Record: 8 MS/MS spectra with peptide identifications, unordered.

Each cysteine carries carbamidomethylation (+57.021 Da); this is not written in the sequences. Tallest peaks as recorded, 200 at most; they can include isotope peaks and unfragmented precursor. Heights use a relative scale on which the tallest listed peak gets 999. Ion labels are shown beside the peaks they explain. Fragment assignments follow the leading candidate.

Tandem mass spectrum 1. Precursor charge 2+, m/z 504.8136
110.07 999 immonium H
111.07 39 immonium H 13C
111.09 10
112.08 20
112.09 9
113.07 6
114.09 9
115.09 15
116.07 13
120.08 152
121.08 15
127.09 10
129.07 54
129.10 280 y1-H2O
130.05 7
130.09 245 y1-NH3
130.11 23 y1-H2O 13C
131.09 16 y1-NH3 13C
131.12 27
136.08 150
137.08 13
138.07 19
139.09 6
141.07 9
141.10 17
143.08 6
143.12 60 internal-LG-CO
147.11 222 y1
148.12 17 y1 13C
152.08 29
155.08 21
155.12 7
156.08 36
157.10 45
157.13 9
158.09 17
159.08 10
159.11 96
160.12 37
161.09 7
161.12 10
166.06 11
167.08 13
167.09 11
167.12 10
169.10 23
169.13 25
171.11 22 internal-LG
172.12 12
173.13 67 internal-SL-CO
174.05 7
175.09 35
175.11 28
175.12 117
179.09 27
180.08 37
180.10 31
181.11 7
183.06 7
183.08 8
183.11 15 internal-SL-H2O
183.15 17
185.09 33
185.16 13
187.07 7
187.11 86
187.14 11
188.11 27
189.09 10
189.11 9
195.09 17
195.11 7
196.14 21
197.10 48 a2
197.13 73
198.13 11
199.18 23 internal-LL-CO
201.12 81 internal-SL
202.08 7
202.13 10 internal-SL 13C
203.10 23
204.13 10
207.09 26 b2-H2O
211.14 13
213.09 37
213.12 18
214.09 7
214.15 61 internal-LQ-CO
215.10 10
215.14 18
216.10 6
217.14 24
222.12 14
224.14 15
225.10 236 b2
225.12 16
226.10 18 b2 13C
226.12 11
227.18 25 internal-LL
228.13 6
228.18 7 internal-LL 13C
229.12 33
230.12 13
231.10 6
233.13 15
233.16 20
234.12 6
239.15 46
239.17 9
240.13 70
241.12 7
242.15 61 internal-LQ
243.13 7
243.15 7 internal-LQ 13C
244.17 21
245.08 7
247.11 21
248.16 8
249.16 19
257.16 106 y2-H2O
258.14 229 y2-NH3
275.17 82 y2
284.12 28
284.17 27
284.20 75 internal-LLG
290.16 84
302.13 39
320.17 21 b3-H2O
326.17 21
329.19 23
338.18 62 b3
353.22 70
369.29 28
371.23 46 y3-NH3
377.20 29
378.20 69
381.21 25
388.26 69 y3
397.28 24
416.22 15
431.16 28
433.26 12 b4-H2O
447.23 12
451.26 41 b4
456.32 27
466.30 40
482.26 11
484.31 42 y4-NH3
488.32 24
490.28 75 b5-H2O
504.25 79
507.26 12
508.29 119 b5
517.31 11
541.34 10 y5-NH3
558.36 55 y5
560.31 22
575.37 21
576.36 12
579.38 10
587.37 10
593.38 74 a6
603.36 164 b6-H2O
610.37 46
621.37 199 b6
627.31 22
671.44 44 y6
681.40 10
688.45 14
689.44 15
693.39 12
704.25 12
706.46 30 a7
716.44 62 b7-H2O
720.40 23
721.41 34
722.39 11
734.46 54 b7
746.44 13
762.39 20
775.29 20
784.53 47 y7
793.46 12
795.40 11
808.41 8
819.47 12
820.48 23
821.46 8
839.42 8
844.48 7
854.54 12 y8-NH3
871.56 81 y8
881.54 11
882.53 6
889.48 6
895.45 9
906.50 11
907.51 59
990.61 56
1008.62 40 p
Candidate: HSLLGLLQK
Posterior probability: 0.99
Other possibilities: -
Modified residues: none

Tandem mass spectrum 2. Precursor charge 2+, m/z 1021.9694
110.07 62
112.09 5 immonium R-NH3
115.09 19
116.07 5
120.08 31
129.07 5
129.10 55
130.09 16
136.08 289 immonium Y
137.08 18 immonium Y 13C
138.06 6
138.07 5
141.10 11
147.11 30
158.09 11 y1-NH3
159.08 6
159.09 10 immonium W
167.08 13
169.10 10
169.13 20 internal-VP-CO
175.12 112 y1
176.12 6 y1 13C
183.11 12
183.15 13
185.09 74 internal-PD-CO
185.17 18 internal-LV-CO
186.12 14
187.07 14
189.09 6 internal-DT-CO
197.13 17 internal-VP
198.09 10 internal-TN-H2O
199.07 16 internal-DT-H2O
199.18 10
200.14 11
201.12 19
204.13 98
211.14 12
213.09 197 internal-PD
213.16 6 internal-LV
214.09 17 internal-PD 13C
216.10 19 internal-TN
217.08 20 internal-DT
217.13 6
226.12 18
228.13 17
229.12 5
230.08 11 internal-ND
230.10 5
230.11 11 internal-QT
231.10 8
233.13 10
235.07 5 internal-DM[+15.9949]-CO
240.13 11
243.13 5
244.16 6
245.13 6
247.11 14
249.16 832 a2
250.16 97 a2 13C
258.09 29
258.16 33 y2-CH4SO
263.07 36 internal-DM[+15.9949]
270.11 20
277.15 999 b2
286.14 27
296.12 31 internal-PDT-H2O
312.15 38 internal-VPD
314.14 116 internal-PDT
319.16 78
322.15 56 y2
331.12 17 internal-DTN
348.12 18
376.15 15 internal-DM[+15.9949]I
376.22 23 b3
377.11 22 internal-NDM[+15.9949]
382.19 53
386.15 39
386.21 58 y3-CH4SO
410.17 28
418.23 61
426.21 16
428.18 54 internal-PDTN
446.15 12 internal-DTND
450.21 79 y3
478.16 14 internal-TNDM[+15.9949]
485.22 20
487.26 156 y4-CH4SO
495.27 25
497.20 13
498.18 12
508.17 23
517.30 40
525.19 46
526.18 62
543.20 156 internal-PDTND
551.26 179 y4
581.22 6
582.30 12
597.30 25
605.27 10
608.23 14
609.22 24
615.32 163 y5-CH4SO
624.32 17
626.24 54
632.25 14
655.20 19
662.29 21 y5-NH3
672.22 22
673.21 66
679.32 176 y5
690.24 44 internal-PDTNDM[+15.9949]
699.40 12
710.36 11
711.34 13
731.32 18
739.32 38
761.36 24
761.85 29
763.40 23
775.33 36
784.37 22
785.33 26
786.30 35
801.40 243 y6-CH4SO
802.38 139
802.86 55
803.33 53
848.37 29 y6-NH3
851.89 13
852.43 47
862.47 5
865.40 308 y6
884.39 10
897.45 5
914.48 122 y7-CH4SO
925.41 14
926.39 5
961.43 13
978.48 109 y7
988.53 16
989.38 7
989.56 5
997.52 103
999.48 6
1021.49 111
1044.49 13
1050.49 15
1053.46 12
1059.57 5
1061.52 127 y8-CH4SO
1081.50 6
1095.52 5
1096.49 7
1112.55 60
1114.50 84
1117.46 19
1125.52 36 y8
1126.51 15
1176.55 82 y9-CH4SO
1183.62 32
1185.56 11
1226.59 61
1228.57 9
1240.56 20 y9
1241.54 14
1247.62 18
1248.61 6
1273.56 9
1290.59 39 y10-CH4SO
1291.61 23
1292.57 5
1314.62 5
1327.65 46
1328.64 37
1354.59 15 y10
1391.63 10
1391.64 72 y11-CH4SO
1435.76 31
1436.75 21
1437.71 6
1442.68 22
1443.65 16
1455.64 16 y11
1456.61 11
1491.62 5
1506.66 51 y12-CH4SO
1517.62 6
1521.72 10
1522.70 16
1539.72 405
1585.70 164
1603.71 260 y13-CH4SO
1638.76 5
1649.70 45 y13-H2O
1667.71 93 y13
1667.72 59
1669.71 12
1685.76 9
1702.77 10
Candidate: YLVPDTNDM[+15.9949]IWQTQM[+15.9949]R
Posterior probability: 0.99
Other possibilities: -
Modified residues: oxidation on M9 and oxidation on M15

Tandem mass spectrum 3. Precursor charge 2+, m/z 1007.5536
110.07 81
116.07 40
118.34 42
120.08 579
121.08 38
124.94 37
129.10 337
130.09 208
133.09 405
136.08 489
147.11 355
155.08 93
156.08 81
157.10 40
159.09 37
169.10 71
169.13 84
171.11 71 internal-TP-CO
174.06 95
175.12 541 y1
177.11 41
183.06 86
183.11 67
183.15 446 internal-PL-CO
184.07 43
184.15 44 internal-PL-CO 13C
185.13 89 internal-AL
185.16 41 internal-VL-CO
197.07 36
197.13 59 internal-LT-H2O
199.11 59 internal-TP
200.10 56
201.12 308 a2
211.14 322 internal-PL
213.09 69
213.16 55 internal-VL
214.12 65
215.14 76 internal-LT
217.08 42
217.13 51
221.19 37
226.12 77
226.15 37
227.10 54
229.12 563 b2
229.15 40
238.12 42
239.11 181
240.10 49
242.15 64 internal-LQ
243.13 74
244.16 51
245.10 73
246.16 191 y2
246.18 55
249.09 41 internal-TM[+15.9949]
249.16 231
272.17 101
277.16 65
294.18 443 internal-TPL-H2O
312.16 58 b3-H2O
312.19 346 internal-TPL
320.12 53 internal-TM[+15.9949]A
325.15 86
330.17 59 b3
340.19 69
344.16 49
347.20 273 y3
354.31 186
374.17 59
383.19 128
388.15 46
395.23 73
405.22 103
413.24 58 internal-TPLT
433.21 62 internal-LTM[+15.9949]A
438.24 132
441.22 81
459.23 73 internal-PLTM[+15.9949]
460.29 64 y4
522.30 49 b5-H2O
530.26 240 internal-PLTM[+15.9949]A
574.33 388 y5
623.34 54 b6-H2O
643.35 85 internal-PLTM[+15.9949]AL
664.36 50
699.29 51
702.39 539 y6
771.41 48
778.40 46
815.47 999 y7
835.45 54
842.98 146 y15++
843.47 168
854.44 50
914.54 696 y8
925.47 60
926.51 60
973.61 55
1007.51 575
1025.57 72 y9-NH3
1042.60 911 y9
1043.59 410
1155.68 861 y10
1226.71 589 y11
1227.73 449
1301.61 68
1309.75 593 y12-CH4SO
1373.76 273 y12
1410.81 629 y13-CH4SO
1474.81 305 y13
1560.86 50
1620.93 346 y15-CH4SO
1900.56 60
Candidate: VETPLTM[+15.9949]ALQVLQNLTAR
Posterior probability: 0.99
Other possibilities: -
Modified residues: oxidation on M7

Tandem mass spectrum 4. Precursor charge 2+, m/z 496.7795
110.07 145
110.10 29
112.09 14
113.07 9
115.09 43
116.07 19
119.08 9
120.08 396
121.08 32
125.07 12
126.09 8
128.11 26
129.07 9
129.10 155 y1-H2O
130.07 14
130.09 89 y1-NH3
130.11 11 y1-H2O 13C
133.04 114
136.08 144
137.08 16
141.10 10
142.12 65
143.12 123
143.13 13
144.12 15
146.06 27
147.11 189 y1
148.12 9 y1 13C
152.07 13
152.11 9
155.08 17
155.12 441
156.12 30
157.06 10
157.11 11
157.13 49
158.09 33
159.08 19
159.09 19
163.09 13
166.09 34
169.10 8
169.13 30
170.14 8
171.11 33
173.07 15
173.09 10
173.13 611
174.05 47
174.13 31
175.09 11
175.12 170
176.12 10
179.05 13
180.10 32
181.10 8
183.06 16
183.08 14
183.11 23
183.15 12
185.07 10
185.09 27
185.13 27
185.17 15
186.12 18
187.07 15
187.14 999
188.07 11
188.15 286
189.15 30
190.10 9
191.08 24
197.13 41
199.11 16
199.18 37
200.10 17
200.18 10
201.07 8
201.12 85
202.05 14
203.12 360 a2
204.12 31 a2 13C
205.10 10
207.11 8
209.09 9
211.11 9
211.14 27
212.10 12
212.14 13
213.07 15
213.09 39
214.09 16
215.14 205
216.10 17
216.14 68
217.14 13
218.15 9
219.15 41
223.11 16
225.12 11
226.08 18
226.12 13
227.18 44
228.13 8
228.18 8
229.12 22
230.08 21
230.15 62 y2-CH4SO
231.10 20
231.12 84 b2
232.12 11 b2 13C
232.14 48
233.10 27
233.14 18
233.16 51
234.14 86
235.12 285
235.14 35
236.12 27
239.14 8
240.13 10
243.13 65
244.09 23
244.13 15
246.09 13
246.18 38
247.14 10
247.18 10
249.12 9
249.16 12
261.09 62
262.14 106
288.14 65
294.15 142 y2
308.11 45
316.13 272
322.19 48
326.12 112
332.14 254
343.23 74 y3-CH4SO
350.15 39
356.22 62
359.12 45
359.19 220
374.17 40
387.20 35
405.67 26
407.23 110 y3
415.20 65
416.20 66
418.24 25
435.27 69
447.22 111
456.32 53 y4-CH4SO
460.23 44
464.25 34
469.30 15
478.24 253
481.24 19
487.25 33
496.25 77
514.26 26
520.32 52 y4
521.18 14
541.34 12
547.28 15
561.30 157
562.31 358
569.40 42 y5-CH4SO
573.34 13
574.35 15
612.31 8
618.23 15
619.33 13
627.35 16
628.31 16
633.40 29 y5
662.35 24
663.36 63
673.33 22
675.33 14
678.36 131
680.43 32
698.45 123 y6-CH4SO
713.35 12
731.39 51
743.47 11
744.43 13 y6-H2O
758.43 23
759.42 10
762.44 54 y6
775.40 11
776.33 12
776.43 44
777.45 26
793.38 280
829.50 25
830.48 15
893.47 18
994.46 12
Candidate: VMEIILM[+15.9949]K
Posterior probability: 0.90
Other possibilities: -
Modified residues: oxidation on M7

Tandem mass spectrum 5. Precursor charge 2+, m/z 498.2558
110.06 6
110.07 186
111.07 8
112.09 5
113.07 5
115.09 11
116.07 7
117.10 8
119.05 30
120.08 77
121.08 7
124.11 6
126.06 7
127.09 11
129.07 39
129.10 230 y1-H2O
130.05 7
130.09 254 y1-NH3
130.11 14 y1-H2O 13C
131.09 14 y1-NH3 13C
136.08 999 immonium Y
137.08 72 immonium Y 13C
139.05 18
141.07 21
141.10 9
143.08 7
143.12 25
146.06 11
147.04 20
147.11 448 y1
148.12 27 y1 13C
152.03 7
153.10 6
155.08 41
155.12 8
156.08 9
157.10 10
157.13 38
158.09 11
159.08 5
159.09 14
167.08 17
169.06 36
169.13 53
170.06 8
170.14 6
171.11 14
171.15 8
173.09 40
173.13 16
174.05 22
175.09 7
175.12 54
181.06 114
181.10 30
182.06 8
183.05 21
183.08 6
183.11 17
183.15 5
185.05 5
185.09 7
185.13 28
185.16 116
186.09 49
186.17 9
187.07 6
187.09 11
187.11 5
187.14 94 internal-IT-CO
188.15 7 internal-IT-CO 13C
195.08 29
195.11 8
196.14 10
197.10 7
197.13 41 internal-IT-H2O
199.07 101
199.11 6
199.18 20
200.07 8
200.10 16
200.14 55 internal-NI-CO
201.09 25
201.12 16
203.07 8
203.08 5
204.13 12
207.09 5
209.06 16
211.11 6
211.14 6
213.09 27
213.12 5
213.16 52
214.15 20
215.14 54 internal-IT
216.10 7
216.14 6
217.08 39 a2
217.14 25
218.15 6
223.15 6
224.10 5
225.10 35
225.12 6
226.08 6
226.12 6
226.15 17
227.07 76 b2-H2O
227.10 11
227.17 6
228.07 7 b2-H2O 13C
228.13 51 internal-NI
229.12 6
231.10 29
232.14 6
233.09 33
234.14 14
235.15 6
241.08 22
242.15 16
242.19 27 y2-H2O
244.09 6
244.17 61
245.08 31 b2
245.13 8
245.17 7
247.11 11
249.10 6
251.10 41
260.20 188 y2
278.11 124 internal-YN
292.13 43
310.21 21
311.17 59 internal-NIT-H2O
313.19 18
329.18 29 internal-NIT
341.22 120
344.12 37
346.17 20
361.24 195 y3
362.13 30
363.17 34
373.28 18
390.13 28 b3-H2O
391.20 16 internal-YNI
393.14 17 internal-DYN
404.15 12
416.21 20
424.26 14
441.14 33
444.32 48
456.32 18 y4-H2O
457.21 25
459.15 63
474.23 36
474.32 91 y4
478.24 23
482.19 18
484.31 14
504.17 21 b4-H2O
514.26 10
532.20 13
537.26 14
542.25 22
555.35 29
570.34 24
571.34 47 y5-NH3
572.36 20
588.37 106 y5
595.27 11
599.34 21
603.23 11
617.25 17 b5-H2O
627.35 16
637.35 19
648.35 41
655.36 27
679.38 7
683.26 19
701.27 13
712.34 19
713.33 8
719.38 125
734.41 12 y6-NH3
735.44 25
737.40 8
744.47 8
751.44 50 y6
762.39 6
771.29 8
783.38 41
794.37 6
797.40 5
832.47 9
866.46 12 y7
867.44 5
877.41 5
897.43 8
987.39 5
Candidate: EDYNITIK
Posterior probability: 0.99
Other possibilities: -
Modified residues: none

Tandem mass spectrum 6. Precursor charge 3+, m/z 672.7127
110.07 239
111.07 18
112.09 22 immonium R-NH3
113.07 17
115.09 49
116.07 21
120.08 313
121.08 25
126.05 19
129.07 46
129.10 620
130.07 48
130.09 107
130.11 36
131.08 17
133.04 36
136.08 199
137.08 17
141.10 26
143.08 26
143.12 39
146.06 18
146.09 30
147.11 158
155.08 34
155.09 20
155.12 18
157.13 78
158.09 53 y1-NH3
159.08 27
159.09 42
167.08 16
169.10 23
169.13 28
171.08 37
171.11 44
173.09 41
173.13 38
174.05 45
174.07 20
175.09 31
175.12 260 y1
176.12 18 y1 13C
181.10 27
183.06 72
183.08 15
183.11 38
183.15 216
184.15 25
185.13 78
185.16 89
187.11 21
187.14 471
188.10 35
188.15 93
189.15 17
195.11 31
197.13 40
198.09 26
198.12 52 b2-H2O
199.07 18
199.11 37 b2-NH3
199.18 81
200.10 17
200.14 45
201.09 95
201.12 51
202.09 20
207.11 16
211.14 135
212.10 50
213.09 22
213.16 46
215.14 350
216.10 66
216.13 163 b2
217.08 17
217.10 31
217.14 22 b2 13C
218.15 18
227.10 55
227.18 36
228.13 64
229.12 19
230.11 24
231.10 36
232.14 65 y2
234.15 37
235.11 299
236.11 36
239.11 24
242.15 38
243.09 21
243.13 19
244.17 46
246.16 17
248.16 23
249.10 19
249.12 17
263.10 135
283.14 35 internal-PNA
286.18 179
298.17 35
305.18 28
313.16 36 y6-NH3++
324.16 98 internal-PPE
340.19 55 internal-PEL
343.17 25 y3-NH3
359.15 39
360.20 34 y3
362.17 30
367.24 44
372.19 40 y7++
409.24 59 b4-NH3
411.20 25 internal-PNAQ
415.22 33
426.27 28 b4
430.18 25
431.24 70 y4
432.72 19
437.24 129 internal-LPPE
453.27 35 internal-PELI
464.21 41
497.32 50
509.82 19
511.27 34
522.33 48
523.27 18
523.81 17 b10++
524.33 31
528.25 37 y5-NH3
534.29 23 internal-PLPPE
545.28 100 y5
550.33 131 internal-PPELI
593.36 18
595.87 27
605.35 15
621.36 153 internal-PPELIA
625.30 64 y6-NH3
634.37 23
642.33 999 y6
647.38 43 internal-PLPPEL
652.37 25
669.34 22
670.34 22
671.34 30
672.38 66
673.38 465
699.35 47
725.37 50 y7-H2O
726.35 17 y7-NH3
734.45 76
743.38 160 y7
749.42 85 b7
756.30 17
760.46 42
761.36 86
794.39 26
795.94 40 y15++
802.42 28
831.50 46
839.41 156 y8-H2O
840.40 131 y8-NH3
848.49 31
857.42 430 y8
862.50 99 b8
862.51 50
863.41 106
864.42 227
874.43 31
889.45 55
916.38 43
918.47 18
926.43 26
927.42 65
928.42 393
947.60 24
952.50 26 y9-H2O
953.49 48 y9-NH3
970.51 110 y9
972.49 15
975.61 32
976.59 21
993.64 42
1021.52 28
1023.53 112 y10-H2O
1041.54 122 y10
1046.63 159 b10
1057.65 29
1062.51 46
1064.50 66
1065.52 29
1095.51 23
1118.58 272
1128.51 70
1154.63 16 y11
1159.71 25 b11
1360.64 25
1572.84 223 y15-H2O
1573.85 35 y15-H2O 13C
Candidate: SKPLPPELIAINTPNAQGR
Posterior probability: 0.98
Other possibilities: -
Modified residues: none

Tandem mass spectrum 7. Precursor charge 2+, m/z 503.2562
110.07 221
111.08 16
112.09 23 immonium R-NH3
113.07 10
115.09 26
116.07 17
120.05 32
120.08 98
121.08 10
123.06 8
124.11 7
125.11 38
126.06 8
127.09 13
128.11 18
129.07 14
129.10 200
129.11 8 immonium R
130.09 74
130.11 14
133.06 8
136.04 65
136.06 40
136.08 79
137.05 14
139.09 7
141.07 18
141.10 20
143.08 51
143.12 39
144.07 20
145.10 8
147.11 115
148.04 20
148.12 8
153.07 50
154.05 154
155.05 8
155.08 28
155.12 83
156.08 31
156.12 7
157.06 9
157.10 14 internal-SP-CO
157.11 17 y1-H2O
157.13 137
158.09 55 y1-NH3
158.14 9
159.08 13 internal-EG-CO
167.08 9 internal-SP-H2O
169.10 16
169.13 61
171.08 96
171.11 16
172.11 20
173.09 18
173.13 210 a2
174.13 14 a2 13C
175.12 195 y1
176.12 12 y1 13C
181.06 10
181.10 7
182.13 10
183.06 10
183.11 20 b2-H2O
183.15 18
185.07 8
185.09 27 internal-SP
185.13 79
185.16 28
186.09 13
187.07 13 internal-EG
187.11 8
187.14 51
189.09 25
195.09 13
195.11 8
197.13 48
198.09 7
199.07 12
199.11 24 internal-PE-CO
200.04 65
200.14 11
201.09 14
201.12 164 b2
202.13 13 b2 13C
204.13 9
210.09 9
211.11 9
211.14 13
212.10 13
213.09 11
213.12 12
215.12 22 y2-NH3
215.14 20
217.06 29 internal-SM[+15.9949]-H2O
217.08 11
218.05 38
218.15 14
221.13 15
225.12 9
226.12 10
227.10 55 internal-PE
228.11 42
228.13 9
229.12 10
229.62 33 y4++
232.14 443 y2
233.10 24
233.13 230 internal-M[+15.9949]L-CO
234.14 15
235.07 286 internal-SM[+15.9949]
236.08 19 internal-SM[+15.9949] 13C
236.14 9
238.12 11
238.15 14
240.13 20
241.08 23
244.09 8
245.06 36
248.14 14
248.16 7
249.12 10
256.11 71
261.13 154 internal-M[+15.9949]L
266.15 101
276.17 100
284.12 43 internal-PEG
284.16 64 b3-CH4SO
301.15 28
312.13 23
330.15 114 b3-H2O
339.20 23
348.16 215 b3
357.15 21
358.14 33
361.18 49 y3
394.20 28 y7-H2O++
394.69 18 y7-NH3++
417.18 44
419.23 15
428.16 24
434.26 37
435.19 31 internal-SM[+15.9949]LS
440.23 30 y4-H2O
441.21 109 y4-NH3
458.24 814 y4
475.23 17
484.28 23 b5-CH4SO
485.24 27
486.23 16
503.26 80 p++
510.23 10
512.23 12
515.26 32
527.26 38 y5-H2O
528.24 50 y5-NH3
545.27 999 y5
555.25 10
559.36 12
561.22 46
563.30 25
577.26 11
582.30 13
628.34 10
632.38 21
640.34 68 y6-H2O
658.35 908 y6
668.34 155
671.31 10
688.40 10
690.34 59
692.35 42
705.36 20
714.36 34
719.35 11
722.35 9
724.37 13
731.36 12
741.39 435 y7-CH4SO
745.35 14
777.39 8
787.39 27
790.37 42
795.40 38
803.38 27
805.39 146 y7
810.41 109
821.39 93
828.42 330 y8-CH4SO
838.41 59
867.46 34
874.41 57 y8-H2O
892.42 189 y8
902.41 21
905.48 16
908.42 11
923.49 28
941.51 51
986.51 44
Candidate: LSM[+15.9949]LSPEGR
Posterior probability: 0.99
Other possibilities: -
Modified residues: oxidation on M3

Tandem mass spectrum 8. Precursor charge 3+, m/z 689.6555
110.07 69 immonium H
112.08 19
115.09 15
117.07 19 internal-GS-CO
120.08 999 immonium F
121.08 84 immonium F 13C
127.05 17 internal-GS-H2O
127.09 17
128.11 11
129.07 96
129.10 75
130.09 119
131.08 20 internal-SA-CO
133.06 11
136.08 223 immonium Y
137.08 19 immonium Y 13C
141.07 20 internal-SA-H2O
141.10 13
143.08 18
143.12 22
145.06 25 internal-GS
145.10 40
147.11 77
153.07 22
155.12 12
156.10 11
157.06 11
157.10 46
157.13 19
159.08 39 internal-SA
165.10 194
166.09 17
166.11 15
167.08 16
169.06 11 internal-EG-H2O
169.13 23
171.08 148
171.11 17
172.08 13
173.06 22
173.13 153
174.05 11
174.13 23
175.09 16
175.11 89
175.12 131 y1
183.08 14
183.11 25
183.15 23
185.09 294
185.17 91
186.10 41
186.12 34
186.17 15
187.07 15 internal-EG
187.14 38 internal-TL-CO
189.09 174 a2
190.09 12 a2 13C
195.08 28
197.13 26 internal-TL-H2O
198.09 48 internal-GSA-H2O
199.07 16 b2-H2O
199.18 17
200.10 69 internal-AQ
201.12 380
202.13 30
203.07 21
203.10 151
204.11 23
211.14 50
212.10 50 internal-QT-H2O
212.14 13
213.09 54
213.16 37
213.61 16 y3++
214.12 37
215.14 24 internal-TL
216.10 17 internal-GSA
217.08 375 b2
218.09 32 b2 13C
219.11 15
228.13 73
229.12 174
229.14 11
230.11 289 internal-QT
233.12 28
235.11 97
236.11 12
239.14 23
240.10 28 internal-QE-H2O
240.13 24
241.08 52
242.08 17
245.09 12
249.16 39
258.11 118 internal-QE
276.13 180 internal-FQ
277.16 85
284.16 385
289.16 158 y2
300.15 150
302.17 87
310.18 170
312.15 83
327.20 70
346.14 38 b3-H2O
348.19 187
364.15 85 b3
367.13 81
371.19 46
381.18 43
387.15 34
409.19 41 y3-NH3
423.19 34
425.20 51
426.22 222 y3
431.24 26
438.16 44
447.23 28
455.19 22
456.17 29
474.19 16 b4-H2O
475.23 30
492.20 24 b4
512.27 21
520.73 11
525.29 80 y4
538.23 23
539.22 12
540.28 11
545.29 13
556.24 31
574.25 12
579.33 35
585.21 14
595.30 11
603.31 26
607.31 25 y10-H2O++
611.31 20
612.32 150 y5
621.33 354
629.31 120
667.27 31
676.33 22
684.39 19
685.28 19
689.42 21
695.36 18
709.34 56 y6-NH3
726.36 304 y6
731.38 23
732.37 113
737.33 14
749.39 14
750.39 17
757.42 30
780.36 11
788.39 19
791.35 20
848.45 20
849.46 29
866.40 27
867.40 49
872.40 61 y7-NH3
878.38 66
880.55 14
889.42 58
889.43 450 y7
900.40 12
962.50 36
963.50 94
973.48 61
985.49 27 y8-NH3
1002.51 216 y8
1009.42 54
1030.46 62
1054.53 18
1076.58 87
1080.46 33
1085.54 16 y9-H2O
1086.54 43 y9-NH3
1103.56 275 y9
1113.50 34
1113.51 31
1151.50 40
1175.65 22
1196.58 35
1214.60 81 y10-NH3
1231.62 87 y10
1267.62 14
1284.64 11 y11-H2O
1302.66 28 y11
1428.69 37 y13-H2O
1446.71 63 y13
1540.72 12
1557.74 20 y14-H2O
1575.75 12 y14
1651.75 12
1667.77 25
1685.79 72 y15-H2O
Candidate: TDFQEGSAQTLYNSVHNR
Posterior probability: 0.99
Other possibilities: -
Modified residues: none

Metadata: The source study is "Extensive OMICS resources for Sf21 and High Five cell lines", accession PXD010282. Species listed for the study: Spodoptera frugiperda and Trichoplusia ni. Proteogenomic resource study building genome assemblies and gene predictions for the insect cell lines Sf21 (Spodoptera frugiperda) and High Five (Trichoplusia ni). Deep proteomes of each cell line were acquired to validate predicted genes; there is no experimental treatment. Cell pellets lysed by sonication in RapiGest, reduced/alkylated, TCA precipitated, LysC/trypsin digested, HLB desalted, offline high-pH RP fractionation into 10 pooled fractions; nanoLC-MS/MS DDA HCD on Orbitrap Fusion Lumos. Proteins were subjected to digestion with trypsin. Fragment peaks have been charge-reduced to 1+ wherever their charge could be determined.